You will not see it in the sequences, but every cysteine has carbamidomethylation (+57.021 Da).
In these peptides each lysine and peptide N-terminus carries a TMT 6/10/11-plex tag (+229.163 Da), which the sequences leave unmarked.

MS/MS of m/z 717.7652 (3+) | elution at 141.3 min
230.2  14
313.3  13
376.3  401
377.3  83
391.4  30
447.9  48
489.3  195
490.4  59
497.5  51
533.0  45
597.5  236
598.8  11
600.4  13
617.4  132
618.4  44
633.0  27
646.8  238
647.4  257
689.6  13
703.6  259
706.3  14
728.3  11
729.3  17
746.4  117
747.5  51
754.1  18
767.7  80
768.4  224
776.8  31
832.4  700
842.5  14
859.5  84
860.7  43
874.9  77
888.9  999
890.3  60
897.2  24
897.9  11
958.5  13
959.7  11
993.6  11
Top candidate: LTHAELVAEVIEQLK
Confidence: 0.99
Formula: C92[13C]8H169N21[15N]2O28; Precursor mass error: +1.0 ppm; Explained intensity: 85%; Backbone bonds with an ion: 10 of 14; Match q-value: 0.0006; Source protein: Cullin 1 (PAPYR_2292, A0ABQ8UQZ9); Residues: 740-754; Organism: Paratrimastix pyriformis
Ions assigned: 376.3: y(1); 377.3: y(1) isotope; 391.4: b(5)(2+); 447.9: b(6)(2+); 489.3: y(2); 490.4: y(2) isotope; 497.5: b(7)(2+); 533.0: b(8)(2+); 597.5: b(9)(2+); 617.4: y(3); 618.4: y(3) isotope; 646.8: b(10)(2+); 703.6: b(11)(2+); 746.4: y(4); 747.5: y(4) isotope; 768.4: b(12)(2+); 832.4: b(13)(2+); 859.5: y(5); 860.7: y(5) isotope; 888.9: b(14)(2+); 993.6: b(7)

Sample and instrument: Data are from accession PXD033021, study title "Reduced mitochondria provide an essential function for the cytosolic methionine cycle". The sample comes from Paratrimastix pyriformis. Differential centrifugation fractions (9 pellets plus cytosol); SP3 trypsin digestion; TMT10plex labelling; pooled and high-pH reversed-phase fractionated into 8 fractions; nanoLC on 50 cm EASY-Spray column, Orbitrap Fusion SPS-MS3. Conditions of this sample: material: cells; tmt channels: differential centrifugation subcellular fractions (LOPIT). Protein cleavage by trypsin. The instrument was Orbitrap Fusion, and the fragmentation method was CID. Fragment tolerance: 0.5 m/z.